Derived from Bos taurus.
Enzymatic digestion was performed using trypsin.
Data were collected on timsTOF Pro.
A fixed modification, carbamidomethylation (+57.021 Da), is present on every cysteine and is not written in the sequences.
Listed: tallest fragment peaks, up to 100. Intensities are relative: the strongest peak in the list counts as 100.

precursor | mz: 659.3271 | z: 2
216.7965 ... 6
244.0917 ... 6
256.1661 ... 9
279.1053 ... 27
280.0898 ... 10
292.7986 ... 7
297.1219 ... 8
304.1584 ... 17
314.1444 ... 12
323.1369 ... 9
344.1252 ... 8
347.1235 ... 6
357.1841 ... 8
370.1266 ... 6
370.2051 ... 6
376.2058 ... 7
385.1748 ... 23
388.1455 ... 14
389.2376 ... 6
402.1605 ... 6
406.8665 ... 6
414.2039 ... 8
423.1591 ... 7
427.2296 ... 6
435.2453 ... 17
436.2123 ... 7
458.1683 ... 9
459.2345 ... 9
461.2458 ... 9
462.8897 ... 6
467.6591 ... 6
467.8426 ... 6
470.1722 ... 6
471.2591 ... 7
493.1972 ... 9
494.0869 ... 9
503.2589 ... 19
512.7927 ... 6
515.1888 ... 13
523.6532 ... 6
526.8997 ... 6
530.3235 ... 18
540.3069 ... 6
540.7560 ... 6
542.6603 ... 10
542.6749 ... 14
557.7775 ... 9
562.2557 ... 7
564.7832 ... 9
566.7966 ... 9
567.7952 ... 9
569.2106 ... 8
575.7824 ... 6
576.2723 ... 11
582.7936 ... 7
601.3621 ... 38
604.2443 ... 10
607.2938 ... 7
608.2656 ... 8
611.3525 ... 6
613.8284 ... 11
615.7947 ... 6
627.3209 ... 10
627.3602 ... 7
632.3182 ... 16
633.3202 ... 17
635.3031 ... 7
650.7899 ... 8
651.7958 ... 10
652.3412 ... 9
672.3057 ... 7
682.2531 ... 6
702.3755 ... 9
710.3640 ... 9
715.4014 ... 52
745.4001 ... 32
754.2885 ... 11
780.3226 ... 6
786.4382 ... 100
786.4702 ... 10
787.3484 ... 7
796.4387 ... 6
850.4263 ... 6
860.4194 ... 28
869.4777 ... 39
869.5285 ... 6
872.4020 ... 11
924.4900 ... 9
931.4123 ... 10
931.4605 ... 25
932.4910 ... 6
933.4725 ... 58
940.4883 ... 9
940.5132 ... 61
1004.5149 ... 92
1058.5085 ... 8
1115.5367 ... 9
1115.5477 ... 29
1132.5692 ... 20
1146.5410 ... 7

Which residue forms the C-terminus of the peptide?
Arginine (R)

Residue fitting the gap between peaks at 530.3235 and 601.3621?
Peak-to-peak difference 71.0386; matches alanine (A), residue mass 71.0371.

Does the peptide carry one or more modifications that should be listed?
Yes; oxidation on M5.

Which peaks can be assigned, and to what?
y7 = 786.4382 | y9 = 1004.5149 | y9-64 = 940.5132 | y8 = 933.4725 | y6 = 715.4014 | y8-64 = 869.4777 | y5 = 601.3621 | y10-17 = 1115.5477 | b4 = 385.1748 | y10 = 1132.5692 | y4 = 530.3235 | y2 = 304.1584 | b5-17 = 515.1888 | b3 = 314.1444 | y10-18^2 = 557.7775 | a4 = 357.1841 | b3-17 = 297.1219 | int ANAL = 370.2051

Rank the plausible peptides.
NAQAM(ox)ANALLER
Conf.: 99%

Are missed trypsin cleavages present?
There are none.